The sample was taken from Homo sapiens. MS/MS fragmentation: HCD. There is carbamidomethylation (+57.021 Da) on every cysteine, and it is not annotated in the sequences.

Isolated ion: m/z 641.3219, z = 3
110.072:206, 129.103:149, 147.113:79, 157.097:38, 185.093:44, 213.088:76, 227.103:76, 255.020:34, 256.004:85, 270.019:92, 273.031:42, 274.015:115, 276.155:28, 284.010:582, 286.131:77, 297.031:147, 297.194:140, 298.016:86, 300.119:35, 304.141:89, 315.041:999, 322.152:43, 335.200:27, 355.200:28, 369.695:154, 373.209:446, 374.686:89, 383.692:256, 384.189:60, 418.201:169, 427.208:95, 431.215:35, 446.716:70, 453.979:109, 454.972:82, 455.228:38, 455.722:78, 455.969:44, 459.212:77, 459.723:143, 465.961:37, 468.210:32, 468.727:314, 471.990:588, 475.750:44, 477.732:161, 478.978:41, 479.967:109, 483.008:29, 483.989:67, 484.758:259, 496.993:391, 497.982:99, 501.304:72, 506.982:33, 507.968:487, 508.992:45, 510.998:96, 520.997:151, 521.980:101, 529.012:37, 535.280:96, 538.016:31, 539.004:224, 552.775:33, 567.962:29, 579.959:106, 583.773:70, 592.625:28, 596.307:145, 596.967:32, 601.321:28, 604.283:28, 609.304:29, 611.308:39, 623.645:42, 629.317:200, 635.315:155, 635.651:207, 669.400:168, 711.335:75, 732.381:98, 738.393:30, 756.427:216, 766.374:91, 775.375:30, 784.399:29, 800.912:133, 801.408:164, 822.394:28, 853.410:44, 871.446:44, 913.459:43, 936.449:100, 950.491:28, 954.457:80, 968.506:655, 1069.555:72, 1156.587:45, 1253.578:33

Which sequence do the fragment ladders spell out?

The precursor appears at m/z 641.3219 with charge 3+; its neutral mass is 1920.944 Da.

For the y series, read from the C-terminus and start from water plus a proton (19.018):
y1 147.113: +128.095 = K
y2 276.155: +129.042 = E
y3 373.209: +97.054 = P
y4 501.304: +128.095 = K
y6 669.400: +168.096 = a mass that would fit A + P
y7 756.427: +87.027 = S
y8 871.446: +115.019 = D
y9 968.506: +97.060 = P
y10 1069.555: +101.049 = T
y11 1156.587: +87.032 = S
The gap from the last y ion to the whole peptide (MH+) is 765.36, which corresponds to an unread stretch

Here is the b series, read from the N-terminus and starting from a proton (1.007):
b2 185.093: +184.086 = a mass that would fit P + S
b3 322.152: +137.059 = H
b4 459.212: +137.060 = H
b6 629.317: +170.105 = a mass that would fit A + V, or G + L/I
b7 766.374: +137.057 = H
b8 853.410: +87.036 = S
b9 954.457: +101.047 = T
b(n) 1253.578: +299.121 = an unread stretch

Combined: [184.086]HH[170.105]HSTPDS[168.096]KPEK. These steps give only the mass of each gap.

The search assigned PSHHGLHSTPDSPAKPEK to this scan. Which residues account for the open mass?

Gap 184.086 -> PS (184.085)
Gap 170.105 -> GL (170.106)
Gap 168.096 -> PA (168.090)
The whole peptide comes to 1920.944 Da, against 1920.944 measured.

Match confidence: 99%
Annotation: {"147.113": "y1+", "276.155": "y2+", "373.209": "y3+", "501.304": "y4+", "669.400": "y6+", "335.200": "y6++", "756.427": "y7+", "871.446": "y8+", "968.506": "y9+", "484.758": "y9++", "1069.555": "y10+", "535.280": "y10++", "1156.587": "y11+", "732.381": "y14++", "800.912": "y15++", "579.959": "y16+++", "185.093": "b2+", "322.152": "b3+", "459.212": "b4+", "629.317": "b6+", "766.374": "b7+", "383.692": "b7++", "853.410": "b8+", "427.208": "b8++", "954.457": "b9+", "477.732": "b9++", "583.773": "b11++", "1253.578": "b12+", "711.335": "b14++", "775.375": "b15++", "129.103": "y1-H2O+", "355.200": "y3-H2O+", "950.491": "y9-H2O+", "475.750": "y9-H2O++", "304.141": "b3-H2O+", "611.308": "b6-H2O+", "374.686": "b7-H2O++", "418.201": "b8-H2O++", "936.449": "b9-H2O+", "468.727": "b9-H2O++", "157.097": "a2+", "431.215": "a4+", "601.321": "a6+", "635.315": "prec-H2O+++", "635.651": "prec-NH3+++", "213.088": "internal-PD", "227.103": "internal-PE", "297.194": "internal-PAK", "300.119": "internal-PDS", "468.210": "internal-PDSPA", "596.307": "internal-PDSPAK", "110.072": "Imm-H", "801.408": "y15++ isotope"}